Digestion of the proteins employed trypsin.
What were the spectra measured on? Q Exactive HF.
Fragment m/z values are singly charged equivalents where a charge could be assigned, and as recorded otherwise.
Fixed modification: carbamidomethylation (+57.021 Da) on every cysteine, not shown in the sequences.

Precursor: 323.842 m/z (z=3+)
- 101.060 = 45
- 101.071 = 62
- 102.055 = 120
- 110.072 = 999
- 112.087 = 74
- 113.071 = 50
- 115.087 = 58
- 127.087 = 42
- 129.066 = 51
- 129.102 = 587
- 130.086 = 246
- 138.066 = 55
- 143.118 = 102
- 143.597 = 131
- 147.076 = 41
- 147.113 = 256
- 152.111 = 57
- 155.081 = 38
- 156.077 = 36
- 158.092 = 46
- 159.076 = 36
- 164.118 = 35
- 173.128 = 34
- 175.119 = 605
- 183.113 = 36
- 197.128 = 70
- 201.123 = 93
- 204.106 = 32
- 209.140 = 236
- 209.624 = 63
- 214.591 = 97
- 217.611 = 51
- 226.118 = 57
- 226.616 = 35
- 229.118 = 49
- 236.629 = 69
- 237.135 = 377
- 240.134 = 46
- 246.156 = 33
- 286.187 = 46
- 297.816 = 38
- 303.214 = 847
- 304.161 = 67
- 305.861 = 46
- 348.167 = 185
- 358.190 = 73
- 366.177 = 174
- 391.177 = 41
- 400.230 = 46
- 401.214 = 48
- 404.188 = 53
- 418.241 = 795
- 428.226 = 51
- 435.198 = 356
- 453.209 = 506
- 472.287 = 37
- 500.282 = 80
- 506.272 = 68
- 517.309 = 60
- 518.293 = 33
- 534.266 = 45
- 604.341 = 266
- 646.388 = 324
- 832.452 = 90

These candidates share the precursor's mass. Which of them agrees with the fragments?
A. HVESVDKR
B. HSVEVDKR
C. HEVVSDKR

A

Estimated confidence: 0.99
Fragment ions:
- Imm-H, 110.072
- y_2, 303.214
- y_3, 418.241
- y_1, 175.119
- b_4, 453.209
- b_2, 237.135
- b_4-H2O, 435.198
- y_5, 604.341
- a_2, 209.140
- b_3-H2O, 348.167
- b_3, 366.177
- y_2-NH3++, 143.597
- Imm-E, 102.055
- int. VE-CO, 201.123
- y_7, 832.452
- y_4-NH3, 500.282
- Imm-R-NH3, 112.087
- y_6-H2O++, 358.190
- y_3++, 209.624
- y_4, 517.309
- y_2++, 152.111
- int. VE, 229.118
- y_3-NH3, 401.214
- y_2-NH3, 286.187
- y_3-H2O, 400.230
- y_1-NH3, 158.092
- b_5-H2O, 534.266